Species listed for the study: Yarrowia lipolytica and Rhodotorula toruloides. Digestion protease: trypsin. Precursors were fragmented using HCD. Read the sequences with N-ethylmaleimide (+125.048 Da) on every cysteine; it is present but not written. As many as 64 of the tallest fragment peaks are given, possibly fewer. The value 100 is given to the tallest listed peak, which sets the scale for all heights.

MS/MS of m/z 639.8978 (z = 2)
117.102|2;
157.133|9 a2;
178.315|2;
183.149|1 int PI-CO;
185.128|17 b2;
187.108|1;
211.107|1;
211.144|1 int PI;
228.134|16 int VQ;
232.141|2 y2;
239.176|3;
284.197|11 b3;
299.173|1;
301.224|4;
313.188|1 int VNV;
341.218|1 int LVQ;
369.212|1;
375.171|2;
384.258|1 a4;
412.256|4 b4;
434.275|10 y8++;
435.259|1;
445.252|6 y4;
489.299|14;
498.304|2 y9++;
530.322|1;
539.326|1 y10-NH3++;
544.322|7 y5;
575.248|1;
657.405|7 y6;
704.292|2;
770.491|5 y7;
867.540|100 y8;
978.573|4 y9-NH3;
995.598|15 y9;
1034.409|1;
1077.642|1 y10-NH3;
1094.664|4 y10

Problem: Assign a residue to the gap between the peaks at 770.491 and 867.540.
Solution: The observed gap, 97.049, agrees with the residue mass of proline (P), 97.053.

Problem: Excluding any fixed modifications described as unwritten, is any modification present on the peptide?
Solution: No modifications to list.

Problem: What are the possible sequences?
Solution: ALVQPILVNVGR
Probability: 99%
Other candidates: n/a

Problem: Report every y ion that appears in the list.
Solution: y2, y4, y5, y6, y7, y8, y9 and y10.